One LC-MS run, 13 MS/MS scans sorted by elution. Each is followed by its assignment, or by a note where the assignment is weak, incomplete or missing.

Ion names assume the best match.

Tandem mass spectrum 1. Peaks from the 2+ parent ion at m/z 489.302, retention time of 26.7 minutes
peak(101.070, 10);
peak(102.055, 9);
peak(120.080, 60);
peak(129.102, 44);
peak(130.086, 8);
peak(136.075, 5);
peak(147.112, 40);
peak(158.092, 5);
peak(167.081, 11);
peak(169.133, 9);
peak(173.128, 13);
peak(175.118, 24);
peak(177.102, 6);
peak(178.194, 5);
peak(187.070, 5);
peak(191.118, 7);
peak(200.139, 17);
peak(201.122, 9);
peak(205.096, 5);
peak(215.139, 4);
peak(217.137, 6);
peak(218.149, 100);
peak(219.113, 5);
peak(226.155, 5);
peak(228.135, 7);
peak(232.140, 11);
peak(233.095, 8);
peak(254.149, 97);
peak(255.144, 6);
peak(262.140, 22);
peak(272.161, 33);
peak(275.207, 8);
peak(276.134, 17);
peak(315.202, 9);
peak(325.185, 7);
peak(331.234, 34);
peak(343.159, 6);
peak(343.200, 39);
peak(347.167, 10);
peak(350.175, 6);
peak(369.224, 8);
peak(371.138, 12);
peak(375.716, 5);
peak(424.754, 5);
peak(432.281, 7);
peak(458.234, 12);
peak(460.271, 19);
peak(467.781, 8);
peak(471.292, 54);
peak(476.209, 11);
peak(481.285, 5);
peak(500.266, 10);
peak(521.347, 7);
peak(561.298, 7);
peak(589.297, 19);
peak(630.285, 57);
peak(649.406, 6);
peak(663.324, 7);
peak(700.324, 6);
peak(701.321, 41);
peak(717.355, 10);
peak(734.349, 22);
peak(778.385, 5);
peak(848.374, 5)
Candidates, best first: no peptide assigned

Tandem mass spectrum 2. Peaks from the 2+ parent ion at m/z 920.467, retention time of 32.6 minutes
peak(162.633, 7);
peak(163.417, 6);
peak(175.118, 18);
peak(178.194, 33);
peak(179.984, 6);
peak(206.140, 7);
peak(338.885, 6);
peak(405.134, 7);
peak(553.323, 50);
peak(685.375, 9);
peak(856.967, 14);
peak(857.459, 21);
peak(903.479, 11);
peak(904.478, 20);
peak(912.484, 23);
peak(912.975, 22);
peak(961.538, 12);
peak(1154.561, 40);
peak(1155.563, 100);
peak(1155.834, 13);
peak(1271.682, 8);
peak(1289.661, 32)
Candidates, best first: unidentified

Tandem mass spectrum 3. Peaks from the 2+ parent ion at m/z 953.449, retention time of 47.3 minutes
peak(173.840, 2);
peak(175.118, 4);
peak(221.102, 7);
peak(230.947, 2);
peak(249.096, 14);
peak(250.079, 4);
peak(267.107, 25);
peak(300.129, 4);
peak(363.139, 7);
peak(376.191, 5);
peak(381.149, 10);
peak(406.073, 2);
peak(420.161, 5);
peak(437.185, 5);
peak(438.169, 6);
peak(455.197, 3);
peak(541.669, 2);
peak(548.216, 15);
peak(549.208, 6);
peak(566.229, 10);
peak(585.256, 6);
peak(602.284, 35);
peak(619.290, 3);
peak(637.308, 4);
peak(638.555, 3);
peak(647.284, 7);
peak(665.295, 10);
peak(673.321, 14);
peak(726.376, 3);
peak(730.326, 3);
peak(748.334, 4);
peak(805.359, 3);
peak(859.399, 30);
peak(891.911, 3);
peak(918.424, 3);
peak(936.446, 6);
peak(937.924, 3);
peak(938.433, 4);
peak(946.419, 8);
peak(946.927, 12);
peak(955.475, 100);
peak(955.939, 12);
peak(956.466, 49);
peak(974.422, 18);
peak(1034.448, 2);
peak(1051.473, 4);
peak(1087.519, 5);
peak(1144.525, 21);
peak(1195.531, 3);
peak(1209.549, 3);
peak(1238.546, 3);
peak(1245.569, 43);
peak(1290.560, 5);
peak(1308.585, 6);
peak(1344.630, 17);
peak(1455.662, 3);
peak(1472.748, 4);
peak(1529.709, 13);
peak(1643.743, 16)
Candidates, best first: none found

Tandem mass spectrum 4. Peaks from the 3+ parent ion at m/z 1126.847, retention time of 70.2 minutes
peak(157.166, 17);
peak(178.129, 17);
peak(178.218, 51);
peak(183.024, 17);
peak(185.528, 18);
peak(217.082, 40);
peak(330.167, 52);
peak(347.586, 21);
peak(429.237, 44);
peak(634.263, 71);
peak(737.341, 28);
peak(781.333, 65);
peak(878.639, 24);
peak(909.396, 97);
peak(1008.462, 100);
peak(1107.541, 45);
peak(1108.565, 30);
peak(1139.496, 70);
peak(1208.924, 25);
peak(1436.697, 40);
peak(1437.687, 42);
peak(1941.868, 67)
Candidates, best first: none found

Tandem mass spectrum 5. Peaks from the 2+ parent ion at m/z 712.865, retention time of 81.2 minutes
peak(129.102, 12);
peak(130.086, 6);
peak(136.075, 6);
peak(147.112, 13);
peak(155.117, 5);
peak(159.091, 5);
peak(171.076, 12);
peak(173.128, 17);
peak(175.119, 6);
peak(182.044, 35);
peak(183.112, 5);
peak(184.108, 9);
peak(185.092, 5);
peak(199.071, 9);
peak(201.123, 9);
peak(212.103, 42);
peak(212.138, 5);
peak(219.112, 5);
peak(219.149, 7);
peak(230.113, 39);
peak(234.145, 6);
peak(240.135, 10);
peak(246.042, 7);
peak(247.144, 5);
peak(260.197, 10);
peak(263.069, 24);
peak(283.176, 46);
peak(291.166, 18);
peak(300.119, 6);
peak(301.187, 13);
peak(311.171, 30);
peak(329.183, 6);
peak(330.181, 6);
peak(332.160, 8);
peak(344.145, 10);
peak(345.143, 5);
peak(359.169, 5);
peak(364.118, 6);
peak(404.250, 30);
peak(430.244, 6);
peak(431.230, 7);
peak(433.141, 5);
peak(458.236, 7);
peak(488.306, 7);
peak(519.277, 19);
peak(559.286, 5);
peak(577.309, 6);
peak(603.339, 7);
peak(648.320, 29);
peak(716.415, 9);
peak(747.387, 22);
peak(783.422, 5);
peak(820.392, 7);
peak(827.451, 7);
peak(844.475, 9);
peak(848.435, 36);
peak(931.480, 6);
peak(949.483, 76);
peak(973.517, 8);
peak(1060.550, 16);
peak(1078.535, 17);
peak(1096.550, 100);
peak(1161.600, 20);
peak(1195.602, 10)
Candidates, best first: unknown
Some peaks fit a peptide that may have been co-isolated: DM[+15.9949]TSEQLDDILK (2+), giving 147.112 = y1, 260.197 = y2, 263.069 = b2, 364.118 = b3, 488.306 = y4, 603.339 = y5, 716.415 = y6, 844.475 = y7, 973.517 = y8, 1060.550 = y9, 1161.600 = y10

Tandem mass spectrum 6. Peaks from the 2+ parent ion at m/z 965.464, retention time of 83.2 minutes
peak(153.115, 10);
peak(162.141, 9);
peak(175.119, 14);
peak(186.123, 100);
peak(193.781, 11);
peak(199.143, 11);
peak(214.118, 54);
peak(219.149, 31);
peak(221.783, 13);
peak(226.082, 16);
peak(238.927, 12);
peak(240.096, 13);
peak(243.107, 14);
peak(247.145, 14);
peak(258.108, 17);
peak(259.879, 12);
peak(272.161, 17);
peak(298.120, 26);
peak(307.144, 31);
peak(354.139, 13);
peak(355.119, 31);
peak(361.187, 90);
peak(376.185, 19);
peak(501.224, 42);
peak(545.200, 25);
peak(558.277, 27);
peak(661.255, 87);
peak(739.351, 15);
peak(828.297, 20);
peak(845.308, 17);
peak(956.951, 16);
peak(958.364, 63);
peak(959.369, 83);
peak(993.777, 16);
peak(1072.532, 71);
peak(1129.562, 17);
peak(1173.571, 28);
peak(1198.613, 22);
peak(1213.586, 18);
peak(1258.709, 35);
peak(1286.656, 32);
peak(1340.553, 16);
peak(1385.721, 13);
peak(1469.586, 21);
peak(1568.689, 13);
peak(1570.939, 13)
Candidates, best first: unknown

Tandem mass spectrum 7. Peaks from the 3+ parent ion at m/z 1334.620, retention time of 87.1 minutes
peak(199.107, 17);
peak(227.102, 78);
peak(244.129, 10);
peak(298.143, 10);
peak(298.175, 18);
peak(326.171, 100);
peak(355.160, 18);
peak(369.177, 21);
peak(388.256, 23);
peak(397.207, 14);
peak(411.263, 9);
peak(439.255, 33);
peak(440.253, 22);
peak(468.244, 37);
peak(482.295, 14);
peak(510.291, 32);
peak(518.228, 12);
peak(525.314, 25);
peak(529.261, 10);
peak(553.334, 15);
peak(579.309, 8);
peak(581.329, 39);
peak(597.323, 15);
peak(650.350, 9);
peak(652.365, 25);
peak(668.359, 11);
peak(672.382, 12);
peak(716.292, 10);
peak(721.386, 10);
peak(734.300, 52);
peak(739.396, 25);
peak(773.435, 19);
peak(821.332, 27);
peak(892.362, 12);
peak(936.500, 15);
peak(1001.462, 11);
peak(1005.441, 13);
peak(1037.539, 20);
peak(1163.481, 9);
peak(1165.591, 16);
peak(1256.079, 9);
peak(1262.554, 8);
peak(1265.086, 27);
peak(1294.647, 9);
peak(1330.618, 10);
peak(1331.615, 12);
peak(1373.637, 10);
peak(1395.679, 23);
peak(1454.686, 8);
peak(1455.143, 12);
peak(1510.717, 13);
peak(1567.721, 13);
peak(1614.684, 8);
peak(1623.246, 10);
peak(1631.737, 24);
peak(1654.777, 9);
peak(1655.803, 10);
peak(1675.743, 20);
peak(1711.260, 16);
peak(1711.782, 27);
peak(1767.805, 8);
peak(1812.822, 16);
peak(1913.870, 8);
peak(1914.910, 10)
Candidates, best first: unassigned
Some peaks fit a peptide that may have been co-isolated: AAPEVLASPEQYTDPSSSAVSTTGSGDTEQTYTFHGALK (3+), giving 369.177 = b4, 388.256 = y4, 468.244 = b5, 525.314 = y5, 581.329 = b6, 652.365 = b7, 672.382 = y6, 739.396 = b8, 773.435 = y7, 936.500 = y8, 1037.539 = y9, 1294.647 = y11, 1510.717 = y13, 1654.777 = y15, 1711.782 = y16

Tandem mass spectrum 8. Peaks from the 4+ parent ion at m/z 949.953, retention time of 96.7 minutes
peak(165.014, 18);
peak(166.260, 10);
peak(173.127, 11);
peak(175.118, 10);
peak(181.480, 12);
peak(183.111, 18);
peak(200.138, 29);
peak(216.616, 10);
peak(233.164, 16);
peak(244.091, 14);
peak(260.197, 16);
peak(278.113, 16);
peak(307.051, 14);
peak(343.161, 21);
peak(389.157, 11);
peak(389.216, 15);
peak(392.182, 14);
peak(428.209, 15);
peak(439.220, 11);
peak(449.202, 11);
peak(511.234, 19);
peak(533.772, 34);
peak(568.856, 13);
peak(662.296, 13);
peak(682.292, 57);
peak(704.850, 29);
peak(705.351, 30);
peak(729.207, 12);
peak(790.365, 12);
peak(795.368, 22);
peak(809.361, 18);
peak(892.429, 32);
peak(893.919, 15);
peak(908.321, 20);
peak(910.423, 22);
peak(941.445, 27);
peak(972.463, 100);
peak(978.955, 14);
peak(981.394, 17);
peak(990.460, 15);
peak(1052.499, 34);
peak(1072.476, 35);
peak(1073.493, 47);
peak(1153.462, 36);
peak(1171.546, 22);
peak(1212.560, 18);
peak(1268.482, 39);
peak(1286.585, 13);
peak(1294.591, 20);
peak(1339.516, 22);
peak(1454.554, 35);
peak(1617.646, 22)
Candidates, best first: unidentified

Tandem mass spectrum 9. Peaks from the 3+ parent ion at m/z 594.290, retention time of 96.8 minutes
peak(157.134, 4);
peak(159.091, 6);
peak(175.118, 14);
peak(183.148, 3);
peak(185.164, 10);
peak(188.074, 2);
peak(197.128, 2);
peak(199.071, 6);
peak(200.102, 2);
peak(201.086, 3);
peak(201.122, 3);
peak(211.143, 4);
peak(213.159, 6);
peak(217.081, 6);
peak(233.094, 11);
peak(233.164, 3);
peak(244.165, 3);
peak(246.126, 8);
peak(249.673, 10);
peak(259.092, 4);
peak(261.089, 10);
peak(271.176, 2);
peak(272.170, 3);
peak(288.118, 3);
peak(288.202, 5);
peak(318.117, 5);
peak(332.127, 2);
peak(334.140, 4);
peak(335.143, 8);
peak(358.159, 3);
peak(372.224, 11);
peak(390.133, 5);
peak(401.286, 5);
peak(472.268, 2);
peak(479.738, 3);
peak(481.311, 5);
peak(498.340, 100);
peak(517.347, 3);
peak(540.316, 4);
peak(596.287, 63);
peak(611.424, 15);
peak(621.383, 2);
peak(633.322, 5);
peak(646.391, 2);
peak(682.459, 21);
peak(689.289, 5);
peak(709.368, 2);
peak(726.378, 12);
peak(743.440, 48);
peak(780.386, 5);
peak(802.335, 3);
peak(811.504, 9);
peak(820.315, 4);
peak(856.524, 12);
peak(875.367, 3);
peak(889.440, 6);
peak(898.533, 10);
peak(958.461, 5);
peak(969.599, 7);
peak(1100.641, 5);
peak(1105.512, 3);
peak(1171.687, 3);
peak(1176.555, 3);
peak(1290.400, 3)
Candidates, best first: no peptide assigned

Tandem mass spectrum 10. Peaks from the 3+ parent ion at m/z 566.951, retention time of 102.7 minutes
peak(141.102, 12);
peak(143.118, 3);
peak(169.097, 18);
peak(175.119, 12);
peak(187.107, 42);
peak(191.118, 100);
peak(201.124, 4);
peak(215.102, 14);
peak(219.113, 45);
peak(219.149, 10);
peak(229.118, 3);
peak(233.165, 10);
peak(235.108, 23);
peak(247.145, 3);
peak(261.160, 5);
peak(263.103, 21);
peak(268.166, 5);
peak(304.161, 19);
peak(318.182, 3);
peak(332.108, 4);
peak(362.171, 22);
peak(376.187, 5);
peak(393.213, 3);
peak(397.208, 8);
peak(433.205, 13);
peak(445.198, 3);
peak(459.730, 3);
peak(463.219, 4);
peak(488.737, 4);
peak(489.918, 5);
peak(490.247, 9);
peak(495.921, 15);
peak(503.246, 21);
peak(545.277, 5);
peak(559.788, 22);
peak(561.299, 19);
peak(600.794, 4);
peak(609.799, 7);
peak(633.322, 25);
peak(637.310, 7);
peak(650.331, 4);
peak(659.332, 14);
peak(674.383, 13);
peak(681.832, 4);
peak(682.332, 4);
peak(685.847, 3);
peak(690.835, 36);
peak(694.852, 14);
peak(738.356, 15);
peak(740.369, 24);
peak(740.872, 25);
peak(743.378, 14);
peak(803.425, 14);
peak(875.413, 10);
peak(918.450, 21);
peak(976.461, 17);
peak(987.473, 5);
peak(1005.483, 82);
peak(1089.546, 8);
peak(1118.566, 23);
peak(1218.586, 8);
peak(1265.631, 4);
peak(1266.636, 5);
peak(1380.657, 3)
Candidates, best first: unassigned
Some peaks fit a peptide that may have been co-isolated: DVPAVEITHTFWER (3+), giving 175.119 = y1, 215.102 = b2, 304.161 = y2, 637.310 = y4, 738.356 = y5, 875.413 = y6, 976.461 = y7, 1089.546 = y8, 1218.586 = y9

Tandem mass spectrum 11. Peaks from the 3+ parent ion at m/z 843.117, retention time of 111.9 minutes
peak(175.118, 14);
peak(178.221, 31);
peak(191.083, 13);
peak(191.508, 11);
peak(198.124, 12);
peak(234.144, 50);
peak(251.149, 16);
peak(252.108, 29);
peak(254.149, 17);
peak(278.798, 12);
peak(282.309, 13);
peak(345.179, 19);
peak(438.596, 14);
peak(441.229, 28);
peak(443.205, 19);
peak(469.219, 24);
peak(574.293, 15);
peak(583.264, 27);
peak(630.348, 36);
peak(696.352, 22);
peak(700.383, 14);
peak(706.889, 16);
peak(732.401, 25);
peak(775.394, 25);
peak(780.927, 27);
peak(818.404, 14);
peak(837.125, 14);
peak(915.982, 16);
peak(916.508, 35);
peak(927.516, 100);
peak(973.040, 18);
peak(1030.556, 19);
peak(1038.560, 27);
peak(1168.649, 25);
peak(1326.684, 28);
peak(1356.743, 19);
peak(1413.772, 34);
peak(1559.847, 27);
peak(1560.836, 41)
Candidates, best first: unassigned

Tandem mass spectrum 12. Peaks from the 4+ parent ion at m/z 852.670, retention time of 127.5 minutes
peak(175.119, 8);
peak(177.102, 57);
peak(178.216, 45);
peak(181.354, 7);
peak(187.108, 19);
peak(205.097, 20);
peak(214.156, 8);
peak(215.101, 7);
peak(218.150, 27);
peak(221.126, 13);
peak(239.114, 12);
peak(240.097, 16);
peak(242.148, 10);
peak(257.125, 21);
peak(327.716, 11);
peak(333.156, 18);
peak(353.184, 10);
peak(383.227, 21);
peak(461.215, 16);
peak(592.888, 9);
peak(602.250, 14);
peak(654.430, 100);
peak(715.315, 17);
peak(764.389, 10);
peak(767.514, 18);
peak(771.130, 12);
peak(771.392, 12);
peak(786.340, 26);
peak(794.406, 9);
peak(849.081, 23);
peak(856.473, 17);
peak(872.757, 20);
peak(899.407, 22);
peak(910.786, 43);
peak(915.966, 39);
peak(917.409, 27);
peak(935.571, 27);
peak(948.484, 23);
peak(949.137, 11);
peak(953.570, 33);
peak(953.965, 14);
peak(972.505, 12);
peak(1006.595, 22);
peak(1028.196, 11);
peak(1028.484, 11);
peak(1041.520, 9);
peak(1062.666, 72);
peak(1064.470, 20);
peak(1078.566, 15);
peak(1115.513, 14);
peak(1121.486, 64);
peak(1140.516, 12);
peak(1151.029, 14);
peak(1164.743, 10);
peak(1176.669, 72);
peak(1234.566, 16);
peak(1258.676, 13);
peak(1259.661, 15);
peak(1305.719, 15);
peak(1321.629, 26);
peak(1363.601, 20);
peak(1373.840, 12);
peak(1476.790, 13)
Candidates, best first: unknown

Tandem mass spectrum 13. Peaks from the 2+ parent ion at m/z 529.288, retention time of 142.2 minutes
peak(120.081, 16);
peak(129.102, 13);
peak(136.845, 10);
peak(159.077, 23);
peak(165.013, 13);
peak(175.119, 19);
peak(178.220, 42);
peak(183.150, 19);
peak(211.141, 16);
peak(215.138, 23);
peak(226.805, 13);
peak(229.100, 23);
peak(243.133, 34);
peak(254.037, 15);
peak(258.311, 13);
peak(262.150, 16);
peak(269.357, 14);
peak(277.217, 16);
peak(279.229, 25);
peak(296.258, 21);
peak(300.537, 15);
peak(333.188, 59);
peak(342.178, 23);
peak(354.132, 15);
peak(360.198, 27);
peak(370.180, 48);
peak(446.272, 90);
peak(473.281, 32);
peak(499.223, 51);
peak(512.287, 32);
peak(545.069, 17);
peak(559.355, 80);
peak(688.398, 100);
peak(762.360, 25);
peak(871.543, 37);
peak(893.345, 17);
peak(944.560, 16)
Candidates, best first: no peptide assigned

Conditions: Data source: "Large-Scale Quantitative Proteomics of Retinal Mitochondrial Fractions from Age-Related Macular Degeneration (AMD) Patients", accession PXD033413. Biological source: Homo sapiens. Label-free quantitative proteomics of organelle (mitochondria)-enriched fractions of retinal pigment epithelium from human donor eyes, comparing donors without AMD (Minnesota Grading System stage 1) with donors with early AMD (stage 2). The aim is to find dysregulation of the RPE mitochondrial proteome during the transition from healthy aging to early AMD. Experimental condition: material: retinal pigment epithelium, organelle-enriched fraction; clinical group: early AMD (Minnesota Grading System stage 2). Digestion was done with trypsin. What were the spectra measured on? Orbitrap Fusion Lumos.